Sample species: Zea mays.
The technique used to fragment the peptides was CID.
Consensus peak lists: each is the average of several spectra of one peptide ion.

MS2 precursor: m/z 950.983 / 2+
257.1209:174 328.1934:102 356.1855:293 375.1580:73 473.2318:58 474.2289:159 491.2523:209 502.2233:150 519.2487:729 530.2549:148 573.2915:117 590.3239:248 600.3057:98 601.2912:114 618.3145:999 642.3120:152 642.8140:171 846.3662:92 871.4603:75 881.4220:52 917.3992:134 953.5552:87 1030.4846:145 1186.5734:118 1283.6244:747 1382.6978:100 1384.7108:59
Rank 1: GAQVYVPGVLAC[Carbamidomethyl]SSHVEK
Estimated confidence: 0.90
Modifications: carbamidomethylation on C12
Chemical formula: C83H133N23O26S
Explained intensity: 87%
Bonds covered: 8 of 17
Interpreted peaks: 257.1209: b3 | 328.1934: a4 | 356.1855: b4 | 491.2523: a5 | 502.2233: b5-NH3 | 519.2487: b5 | 590.3239: a6 | 600.3057: b6-H2O | 601.2912: b6-NH3 | 618.3145: b6 | 642.3120: y12²⁺ | 642.8140: y12²⁺ isotope | 846.3662: y7 | 871.4603: b9 | 917.3992: y8 | 1030.4846: y9 | 1186.5734: y11 | 1283.6244: y12 | 1382.6978: y13